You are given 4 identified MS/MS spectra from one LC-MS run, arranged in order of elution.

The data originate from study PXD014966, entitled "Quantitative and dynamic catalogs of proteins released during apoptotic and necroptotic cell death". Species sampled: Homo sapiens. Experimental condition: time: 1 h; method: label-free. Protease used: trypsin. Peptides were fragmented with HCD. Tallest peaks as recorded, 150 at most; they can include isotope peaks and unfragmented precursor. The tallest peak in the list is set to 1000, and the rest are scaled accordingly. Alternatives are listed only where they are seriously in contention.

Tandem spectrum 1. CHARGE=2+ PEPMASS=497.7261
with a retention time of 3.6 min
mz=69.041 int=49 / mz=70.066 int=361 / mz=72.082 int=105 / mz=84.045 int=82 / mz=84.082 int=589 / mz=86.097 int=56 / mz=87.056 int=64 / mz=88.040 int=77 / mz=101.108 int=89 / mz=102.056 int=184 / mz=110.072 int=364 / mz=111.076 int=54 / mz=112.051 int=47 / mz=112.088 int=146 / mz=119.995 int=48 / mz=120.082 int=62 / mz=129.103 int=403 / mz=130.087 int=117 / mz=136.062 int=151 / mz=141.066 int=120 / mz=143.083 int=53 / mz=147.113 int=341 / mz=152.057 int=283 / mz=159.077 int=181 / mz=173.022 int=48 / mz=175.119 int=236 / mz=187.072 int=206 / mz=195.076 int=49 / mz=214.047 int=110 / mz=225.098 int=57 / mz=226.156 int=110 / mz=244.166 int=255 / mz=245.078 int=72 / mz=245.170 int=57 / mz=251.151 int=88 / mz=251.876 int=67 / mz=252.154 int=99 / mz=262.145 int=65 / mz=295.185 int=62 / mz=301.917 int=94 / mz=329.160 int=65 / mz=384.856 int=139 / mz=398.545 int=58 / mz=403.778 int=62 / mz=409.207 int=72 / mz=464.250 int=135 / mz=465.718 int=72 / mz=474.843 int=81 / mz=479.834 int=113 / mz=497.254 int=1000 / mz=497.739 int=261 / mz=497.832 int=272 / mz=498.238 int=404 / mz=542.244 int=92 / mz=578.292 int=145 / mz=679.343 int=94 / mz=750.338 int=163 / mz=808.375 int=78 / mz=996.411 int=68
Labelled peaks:
175.119,y1 +R
464.250,y4 +TTS
578.292,y5 +N
679.343,y6 +T
808.375,y7 +E
187.072,b2 +AD
159.077,a2
84.045,immonium E-H2O
87.056,immonium N
88.040,immonium D
102.056,immonium E
112.088,immonium R-NH3
Best candidate: ADETNTTSR
Probability: 0.99
Matched intensity: 18%
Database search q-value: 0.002

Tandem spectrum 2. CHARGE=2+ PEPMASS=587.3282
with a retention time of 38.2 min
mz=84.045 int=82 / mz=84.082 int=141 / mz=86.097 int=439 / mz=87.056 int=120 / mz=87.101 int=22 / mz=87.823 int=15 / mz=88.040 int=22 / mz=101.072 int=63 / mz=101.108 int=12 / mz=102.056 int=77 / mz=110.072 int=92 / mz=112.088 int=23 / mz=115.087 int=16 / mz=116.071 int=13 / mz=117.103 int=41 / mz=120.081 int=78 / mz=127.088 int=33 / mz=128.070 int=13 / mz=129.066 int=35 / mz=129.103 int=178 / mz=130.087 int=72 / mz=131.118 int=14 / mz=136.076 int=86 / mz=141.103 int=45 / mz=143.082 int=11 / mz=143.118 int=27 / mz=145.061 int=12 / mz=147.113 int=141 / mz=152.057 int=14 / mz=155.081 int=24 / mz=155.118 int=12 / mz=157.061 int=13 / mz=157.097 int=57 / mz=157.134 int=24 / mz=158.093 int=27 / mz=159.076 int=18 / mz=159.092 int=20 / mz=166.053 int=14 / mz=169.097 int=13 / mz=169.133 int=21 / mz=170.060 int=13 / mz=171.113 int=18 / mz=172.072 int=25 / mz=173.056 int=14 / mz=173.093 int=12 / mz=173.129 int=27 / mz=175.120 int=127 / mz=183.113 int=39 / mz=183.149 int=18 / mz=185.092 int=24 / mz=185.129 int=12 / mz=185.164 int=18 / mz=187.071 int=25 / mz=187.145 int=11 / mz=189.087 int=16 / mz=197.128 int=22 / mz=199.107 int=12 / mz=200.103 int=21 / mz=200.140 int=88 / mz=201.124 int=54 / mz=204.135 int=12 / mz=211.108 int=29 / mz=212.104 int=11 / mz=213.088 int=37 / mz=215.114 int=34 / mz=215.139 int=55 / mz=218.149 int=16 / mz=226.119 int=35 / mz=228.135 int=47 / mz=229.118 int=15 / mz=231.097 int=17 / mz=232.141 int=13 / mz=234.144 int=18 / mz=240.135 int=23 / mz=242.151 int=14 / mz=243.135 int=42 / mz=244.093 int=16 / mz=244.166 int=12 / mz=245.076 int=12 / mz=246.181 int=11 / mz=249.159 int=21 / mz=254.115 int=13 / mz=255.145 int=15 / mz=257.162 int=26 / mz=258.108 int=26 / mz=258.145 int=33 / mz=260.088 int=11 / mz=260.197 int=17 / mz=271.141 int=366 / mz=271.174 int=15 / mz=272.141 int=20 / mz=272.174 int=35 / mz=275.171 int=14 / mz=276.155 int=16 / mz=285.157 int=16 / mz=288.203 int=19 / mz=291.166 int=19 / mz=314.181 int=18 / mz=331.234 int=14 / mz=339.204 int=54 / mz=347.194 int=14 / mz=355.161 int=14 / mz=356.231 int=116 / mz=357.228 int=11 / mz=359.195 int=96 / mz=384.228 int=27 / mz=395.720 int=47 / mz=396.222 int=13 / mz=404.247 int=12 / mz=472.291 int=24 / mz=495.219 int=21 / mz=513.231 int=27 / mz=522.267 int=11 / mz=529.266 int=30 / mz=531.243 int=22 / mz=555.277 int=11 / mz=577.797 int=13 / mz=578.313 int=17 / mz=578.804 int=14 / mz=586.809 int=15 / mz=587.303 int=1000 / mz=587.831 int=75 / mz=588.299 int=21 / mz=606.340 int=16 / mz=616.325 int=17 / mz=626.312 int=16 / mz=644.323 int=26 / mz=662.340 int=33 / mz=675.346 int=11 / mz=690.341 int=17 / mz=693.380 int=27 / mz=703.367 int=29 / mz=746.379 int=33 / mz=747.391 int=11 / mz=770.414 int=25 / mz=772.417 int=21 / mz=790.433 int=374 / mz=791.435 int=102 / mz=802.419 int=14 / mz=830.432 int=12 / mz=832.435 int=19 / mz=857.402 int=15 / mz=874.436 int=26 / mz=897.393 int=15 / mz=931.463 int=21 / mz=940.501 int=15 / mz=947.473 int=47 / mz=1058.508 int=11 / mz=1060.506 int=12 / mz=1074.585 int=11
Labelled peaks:
147.113,y1 +K
260.197,y2 +L
331.234,y3 +A
693.380,y7
347.194,y7^2
790.433,y8 +P
395.720,y8^2
1074.585,y11 +GNI
157.097,b2 +VG
271.141,b3 +N
384.228,b4 +I
130.087,y1-NH3
772.417,y8-H2O
254.115,b3-NH3
129.103,a2
356.231,a4
285.157,internal GNI
531.243,internal PSSTSA
84.082,immonium K-NH3
86.097,immonium L/I
87.056,immonium N
101.108,immonium K
87.101,immonium L/I 13C
396.222,y8^2 13C
791.435,y8 13C
Best candidate: VGNIPSSTSALK
Probability: 0.99
Matched intensity: 36%
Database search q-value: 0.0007

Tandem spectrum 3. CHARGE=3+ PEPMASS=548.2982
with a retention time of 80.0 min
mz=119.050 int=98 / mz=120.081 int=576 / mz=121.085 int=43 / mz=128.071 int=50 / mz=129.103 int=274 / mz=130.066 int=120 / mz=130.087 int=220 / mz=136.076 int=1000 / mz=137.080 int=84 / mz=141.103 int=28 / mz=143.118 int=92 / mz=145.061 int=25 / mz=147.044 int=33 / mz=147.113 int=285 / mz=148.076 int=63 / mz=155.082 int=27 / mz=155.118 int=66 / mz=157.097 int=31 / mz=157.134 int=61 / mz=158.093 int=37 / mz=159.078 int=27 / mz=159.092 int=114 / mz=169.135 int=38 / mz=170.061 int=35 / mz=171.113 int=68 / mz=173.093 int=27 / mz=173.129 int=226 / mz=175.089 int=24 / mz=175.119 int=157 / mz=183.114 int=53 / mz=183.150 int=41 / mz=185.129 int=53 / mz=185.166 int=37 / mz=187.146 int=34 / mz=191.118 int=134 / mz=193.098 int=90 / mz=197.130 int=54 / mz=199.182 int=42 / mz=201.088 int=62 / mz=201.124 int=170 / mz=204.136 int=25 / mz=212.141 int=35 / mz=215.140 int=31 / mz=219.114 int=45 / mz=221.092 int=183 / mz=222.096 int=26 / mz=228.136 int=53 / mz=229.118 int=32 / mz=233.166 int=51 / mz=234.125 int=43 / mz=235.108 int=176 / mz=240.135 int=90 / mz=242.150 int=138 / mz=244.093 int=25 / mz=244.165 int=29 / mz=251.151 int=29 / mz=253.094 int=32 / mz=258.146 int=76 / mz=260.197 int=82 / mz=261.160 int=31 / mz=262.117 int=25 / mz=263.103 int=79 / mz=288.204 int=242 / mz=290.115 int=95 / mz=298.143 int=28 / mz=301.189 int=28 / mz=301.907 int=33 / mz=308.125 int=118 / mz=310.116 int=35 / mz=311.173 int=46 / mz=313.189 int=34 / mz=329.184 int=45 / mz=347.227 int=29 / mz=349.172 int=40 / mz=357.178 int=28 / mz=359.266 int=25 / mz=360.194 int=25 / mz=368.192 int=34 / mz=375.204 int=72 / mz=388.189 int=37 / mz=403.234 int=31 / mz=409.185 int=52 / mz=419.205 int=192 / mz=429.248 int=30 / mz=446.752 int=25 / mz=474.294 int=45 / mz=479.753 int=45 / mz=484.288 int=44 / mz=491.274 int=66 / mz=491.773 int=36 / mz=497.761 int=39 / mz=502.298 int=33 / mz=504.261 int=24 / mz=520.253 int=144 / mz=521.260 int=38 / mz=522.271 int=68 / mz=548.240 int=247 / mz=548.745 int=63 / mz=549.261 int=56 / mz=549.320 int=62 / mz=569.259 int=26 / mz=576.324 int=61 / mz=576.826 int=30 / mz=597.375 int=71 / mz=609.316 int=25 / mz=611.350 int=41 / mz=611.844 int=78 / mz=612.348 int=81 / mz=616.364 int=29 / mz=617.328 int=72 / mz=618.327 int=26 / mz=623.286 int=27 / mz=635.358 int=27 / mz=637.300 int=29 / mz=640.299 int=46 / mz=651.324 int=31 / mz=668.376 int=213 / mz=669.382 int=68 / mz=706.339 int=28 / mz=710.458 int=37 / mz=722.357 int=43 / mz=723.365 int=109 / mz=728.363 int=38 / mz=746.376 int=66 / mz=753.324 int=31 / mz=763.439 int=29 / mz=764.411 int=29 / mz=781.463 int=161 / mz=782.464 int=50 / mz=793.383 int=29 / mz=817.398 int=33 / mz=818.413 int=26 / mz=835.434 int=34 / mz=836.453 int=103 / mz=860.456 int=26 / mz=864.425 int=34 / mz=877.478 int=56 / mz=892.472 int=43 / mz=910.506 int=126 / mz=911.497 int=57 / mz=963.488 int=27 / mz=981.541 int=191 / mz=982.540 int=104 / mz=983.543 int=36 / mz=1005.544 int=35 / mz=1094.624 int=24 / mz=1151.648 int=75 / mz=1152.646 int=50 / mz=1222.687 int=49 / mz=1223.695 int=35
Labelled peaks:
147.113,y1 +K
260.197,y2 +I
359.266,y3 +V
474.294,y4 +D
611.350,y5 +H
668.376,y6 +G
781.463,y7 +L
910.506,y8 +E
981.541,y9 +A
491.274,y9^2
1094.624,y10 +L
1151.648,y11 +G
576.324,y11^2
1222.687,y12 +A
611.844,y12^2
221.092,b2 +YG
308.125,b3 +S
129.103,y1-H2O
130.087,y1-NH3
763.439,y7-H2O
446.752,y8-H2O^2
290.115,b3-H2O
193.098,a2
240.135,internal GSI-H2O
242.150,internal IAG
258.146,internal GSI
310.116,internal GHD
313.189,internal AGLA
329.184,internal GSIA
409.185,internal GHDV
136.076,immonium Y
137.080,immonium Y 13C
222.096,b2 13C
491.773,y9^2 13C
576.826,y11^2 13C
612.348,y12^2 13C
669.382,y6 13C
782.464,y7 13C
982.540,y9 13C
983.543,y9 13C2
1152.646,y11 13C
1223.695,y12 13C
Best candidate: YGSIAGLAELGHDVIK
Probability: 0.99
Matched intensity: 41%
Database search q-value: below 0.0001

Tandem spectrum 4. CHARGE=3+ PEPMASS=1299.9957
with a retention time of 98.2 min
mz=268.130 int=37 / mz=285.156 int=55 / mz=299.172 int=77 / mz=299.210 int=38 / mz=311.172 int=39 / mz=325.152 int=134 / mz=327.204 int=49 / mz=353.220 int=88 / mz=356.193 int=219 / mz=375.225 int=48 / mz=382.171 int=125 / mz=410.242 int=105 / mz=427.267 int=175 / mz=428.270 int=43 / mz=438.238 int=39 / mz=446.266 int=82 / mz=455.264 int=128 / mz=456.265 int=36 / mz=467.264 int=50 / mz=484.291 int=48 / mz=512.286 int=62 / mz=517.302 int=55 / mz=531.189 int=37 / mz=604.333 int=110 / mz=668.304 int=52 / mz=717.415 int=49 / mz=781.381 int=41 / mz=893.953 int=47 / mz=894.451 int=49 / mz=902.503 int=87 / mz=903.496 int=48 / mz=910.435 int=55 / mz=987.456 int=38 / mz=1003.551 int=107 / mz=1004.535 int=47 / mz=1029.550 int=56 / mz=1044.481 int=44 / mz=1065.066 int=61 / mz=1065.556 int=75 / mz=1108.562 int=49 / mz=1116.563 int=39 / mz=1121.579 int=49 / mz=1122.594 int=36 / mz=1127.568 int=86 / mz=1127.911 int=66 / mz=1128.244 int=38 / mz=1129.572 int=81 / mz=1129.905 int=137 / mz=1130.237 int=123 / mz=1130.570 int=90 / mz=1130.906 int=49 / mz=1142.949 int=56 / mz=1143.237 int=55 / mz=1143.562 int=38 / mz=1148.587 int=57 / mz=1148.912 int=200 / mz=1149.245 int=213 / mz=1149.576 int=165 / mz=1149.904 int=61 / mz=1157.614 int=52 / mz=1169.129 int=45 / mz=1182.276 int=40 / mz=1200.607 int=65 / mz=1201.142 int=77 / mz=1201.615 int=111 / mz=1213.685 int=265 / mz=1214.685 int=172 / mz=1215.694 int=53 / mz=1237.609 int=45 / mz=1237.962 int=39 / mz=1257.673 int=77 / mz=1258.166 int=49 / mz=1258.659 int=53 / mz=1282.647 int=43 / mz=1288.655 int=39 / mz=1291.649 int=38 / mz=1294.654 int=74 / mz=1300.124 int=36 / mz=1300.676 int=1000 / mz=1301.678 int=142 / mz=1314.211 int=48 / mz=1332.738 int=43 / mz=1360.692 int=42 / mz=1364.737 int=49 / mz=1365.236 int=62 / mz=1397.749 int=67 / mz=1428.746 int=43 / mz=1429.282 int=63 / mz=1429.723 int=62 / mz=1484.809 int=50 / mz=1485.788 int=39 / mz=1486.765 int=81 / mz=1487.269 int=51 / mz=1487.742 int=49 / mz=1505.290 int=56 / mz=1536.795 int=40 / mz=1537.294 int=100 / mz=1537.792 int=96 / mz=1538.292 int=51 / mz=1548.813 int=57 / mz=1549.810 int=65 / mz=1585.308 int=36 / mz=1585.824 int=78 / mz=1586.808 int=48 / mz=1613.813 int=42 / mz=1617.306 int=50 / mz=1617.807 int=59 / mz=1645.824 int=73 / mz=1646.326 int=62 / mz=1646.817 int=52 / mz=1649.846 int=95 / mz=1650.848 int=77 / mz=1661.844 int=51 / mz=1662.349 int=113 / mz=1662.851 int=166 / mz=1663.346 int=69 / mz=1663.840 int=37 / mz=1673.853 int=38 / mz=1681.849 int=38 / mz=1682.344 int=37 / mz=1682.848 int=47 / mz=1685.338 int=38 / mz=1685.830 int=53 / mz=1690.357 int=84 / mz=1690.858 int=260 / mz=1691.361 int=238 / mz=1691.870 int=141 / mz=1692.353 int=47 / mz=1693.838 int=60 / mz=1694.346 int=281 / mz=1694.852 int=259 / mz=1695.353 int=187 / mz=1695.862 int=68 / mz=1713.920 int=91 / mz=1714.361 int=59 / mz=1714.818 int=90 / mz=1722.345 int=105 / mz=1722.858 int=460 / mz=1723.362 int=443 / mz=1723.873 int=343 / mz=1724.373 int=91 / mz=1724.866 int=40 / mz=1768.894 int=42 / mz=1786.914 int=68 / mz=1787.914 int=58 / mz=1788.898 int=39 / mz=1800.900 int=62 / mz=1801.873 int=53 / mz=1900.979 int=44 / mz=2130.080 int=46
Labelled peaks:
375.225,y3 +VEK
446.266,y4 +A
517.302,y5 +A
604.333,y6 +S
717.415,y7 +L
902.503,y9 +GQ
1003.551,y10 +T
1213.685,y12 +PI
1360.692,y13 +M[Oxidation]
1548.813,y15 +ST
1649.846,y16 +T
1786.914,y17 +H
893.953,y17^2
1029.550,y20^2 +SAL
1065.066,y21^2 +A
1121.579,y22^2 +I
1200.607,y24^2 +SA
1428.746,y28^2
1536.795,y30^2 +TD
1693.838,y33^2 +PGC[Carbamidomethyl]
1722.345,y34^2 +G
299.172,b3 +GLQ
356.193,b4 +G
455.264,b5 +V
512.286,b6 +G
1484.809,y15-CH4SO
1768.894,y17-H2O
1148.587,y23-NH3^2
1661.844,y33-CH4SO^2
1685.338,y33-NH3^2
1690.357,y34-CH4SO^2
438.238,b5-NH3
1116.563,b23-NH3^2
427.267,a5
484.291,a6
285.156,internal QGV
311.172,internal GVGP
531.189,internal PGC[Carbamidomethyl]TD
428.270,a5 13C
456.265,b5 13C
894.451,y17^2 13C
1214.685,y12 13C
1215.694,y12 13C2
1537.294,y30^2 13C
1537.792,y30^2 13C2
1538.292,y30^2 13C3
1549.810,y15 13C
1650.848,y16 13C
1662.349,y33-CH4SO^2 13C
1662.851,y33-CH4SO^2 13C2
1663.346,y33-CH4SO^2 13C3
1685.830,y33-NH3^2 13C
1690.858,y34-CH4SO^2 13C
1691.361,y34-CH4SO^2 13C2
1691.870,y34-CH4SO^2 13C3
1787.914,y17 13C
Best candidate: GLQGVGPGC[Carbamidomethyl]TDETLLSAIASALHTSTM[Oxidation]PITGQLSAAVEK
Probability: 0.99
Matched intensity: 35%
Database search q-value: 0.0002